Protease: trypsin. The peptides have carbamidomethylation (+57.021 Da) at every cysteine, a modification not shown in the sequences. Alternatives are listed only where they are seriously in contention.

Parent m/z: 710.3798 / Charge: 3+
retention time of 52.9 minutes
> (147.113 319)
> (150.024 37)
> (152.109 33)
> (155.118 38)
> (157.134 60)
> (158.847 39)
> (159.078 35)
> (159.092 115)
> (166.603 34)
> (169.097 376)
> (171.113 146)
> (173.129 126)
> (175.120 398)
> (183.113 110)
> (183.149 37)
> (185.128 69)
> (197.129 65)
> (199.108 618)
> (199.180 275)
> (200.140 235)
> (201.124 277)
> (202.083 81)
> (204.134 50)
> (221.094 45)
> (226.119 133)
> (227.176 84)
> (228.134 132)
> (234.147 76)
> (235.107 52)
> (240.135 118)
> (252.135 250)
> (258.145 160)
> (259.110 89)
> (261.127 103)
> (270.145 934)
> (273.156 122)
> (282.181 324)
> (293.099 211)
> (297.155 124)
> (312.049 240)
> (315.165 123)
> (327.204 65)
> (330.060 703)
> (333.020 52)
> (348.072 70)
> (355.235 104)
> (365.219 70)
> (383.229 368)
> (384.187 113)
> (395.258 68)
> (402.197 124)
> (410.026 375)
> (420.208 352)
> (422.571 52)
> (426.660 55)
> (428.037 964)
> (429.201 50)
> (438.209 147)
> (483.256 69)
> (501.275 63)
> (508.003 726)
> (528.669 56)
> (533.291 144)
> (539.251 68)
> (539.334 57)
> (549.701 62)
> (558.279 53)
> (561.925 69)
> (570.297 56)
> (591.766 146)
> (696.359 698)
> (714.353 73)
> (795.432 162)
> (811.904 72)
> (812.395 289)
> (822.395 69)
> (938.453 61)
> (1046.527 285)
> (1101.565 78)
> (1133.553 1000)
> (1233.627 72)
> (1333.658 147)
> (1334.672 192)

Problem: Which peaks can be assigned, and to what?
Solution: [(147.113, "y1"), (420.208, "y4"), (533.291, "y5"), (696.359, "y6"), (795.432, "y7"), (1046.527, "y10"), (1133.553, "y11"), (1333.658, "y13"), (199.108, "b2"), (270.145, "b3"), (383.229, "b4"), (258.145, "y2-H2O"), (402.197, "y4-H2O"), (558.279, "y11-H2O++"), (252.135, "b3-H2O"), (365.219, "b4-H2O"), (171.113, "a2"), (355.235, "a4"), (202.083, "internal-SGG"), (282.181, "internal-PAL"), (315.165, "internal-LSGG"), (1334.672, "y13 isotope")]

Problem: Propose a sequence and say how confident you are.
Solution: TPALLSGGVTVSGGHVYIGSEK
Conf.: confident, 99%

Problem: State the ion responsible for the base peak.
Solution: What appears at m/z 1133.553 is y11, namely the last 11 residues (SGGHVYIGSEK), charge 1+.

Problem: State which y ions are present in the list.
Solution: y1, y4, y5, y6, y7, y10, y11 and y13.

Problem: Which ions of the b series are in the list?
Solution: b2, b3 and b4.

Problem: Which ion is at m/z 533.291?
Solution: m/z 533.291 is y5: the last 5 residues (IGSEK), charge 1+.